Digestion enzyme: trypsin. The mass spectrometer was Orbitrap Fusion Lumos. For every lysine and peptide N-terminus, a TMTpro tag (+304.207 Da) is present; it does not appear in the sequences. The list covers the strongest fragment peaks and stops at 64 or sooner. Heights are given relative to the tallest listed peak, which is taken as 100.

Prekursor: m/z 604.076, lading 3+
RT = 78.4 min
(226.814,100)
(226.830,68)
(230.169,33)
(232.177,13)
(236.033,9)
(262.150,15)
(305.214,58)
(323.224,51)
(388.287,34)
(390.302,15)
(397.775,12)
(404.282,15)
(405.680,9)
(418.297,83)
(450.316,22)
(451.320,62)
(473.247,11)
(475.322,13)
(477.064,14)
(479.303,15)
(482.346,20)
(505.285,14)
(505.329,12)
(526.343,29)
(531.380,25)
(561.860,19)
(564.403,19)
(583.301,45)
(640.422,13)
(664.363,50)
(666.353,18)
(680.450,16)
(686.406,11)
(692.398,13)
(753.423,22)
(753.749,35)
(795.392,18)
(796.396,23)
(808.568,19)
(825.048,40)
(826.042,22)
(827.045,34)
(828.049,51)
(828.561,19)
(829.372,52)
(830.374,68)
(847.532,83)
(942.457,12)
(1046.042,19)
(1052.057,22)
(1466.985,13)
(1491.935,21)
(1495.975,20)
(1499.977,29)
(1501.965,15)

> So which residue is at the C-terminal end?
Lysine, K.

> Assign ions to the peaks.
{"451.320": "y1", "564.403": "y2", "847.532": "y4", "640.422": "y5++", "418.297": "b1", "531.380": "b2", "482.346": "b3++", "680.450": "b6++", "390.302": "a1", "305.214": "cleaved tag"}

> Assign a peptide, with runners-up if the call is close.
LIKPWLK
Reliability: probable
Could also be: n/a

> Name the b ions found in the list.
b1, b2, b3 and b6.

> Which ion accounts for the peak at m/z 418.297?
You are looking at b1 at m/z 418.297, which corresponds to the first residue (L), charge 1+.

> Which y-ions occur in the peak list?
y1, y2, y4 and y5.